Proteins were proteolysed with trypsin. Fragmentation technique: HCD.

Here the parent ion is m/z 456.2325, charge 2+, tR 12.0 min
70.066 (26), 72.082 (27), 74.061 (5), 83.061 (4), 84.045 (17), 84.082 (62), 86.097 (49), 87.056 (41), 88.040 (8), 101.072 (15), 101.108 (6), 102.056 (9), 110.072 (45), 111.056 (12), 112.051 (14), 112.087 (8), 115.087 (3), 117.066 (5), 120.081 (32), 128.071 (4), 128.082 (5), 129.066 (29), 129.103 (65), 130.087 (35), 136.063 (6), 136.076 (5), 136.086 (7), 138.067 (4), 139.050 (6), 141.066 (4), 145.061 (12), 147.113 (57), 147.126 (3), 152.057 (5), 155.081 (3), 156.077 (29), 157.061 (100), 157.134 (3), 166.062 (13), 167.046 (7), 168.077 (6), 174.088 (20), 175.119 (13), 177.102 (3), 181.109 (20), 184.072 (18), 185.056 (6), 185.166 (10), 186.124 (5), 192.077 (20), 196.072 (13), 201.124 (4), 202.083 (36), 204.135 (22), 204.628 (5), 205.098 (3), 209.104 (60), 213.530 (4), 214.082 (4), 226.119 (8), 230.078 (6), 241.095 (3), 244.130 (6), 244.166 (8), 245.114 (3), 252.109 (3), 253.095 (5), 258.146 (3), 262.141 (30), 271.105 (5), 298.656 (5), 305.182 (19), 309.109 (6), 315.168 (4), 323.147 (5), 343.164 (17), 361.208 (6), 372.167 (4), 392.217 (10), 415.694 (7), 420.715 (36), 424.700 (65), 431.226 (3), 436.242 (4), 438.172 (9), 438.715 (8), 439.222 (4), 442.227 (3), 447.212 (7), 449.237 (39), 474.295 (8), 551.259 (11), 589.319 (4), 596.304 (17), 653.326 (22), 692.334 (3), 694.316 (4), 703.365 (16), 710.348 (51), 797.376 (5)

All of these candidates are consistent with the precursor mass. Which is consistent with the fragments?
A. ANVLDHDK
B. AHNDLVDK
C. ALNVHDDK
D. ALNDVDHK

The answer is B. Count of matched b and y ions: 3 for A, 11 for B, 3 for C and 2 for D.

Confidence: almost certain, 99%
Ion assignments: 147.113 is y1, 262.141 is y2, 361.208 is y3, 474.295 is y4, 589.319 is y5, 703.365 is y6, 420.715 is y7²⁺, 209.104 is b2, 323.147 is b3, 438.172 is b4, 551.259 is b5, 129.103 is y1-H2O, 130.087 is y1-NH3, 244.130 is y2-H2O, 245.114 is y2-NH3, 181.109 is a2, 343.164 is internal-NDL, 72.082 is immonium V, 84.082 is immonium K-NH3, 86.097 is immonium L/I, 87.056 is immonium N, 88.040 is immonium D, 101.108 is immonium K, 110.072 is immonium H